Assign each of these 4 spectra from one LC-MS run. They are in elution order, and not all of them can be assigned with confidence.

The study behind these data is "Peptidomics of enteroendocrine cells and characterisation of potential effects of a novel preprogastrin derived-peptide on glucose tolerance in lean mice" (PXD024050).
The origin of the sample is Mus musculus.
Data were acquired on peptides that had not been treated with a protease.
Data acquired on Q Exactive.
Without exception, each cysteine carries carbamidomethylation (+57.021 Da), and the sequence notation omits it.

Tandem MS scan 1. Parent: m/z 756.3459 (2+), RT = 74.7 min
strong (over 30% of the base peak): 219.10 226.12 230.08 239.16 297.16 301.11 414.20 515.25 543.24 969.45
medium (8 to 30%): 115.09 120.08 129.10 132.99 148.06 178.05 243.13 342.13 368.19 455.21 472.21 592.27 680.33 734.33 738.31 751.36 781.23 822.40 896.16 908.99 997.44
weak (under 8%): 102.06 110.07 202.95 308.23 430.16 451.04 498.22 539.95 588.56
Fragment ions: 148.06 = y1; 219.10 = y2; 515.25 = y5; 969.45 = y9; 230.08 = b2; 301.11 = b3; 414.20 = b4; 543.24 = b5; 498.22 = y5-NH3; 226.12 = PQ internal; 243.13 = LE internal; 297.16 = PQA internal; 342.13 = PED internal; 368.19 = PQAA internal; 455.21 = PEDL internal; 680.33 = PEDLPQ internal; 102.06 = imm. E
Peptide matches:
  NDALEPEDLPQAAE, very high

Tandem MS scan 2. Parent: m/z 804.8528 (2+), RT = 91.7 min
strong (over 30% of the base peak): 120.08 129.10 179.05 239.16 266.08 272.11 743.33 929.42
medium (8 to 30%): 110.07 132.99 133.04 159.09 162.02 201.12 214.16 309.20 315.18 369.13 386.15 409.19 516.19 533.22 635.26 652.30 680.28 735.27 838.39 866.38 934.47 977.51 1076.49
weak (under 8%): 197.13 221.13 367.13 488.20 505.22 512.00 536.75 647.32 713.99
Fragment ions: 929.42 = y8; 1076.49 = y9; 533.22 = b4; 680.28 = b5; 866.38 = b7; 516.19 = b4-NH3; 505.22 = a4; 838.39 = a7; 120.08 = imm. F; 159.09 = imm. W
Peptide matches:
  TWMNFVSFFQGMN, low

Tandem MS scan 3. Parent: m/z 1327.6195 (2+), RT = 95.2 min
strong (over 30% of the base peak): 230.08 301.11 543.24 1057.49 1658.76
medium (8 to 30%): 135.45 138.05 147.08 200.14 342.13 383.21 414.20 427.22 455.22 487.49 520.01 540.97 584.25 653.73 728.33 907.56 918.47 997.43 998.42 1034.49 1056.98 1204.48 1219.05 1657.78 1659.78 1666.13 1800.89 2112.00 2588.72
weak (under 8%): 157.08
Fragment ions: 147.08 = y1; 918.47 = y7; 1657.78 = y14; 2112.00 = y18; 230.08 = b2; 301.11 = b3; 414.20 = b4; 543.24 = b5; 342.13 = PED internal; 455.22 = PEDL internal
Peptide matches:
  NDALEPEDLPQAAEQDEMRLELQ, high

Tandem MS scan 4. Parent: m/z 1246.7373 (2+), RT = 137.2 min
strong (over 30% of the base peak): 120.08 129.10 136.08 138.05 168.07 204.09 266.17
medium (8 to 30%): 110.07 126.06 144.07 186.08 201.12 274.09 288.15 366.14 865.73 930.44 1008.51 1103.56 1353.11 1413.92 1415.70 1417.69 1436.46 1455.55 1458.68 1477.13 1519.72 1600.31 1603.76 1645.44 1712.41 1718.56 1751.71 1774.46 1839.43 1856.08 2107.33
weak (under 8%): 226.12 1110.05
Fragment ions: nothing assigned
Peptide matches: unassigned